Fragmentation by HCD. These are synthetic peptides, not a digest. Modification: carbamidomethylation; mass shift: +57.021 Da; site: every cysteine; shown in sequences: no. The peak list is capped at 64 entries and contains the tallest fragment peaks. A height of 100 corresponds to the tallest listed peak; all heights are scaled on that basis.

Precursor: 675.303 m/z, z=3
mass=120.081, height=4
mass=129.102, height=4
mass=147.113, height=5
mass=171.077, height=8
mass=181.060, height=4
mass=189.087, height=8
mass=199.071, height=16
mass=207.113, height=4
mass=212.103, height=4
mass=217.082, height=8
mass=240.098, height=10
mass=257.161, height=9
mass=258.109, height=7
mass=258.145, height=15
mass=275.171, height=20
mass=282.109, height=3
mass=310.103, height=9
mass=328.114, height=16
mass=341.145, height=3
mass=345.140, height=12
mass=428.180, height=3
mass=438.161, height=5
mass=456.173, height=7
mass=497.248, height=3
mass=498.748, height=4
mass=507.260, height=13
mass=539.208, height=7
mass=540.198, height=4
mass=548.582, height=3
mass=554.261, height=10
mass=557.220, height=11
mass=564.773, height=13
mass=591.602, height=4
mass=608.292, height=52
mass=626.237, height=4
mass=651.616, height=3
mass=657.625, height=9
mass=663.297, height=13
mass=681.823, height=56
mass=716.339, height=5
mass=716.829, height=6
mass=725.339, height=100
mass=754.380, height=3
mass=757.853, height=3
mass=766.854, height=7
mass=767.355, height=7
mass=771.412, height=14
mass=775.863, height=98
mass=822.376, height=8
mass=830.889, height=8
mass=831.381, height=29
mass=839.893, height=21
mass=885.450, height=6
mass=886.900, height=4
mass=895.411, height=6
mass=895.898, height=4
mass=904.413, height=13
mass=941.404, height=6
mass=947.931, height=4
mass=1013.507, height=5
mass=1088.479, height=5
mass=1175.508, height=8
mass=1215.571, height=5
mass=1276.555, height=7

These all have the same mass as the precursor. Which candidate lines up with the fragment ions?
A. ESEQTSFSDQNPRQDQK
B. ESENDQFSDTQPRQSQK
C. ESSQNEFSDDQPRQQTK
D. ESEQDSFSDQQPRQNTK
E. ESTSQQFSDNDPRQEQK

A
Count of matched b and y ions: 16 for A, 6 for B, 4 for C, 6 for D and 5 for E.

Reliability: 99%
Assigned peaks: y1 (147.11) | y2 (275.17) | y6 (771.41) | y7 (885.45) | y8 (1013.51) | y8++ (507.26) | y9++ (564.77) | y10 (1215.57) | y10++ (608.29) | y11++ (681.82) | y12++ (725.34) | y13++ (775.86) | y14++ (839.89) | y15++ (904.41) | y16++ (947.93) | b2 (217.08) | y1-H2O (129.10) | y2-H2O (257.16) | y2-NH3 (258.15) | y6-NH3 (754.38) | y8-NH3++ (498.75) | y12-H2O++ (716.34) | y12-NH3++ (716.83) | y13-H2O++ (766.85) | y13-NH3++ (767.36) | y14-H2O++ (830.89) | y14-NH3++ (831.38) | y15-H2O++ (895.41) | y15-NH3++ (895.90) | b2-H2O (199.07) | b3-H2O (328.11) | b4-H2O (456.17) | b5-H2O (557.22) | a2 (189.09) | internal NP (212.10) | internal EQ-H2O (240.10) | internal EQ (258.11) | internal SEQ (345.14) | internal PRQD (497.25) | imm. F (120.08)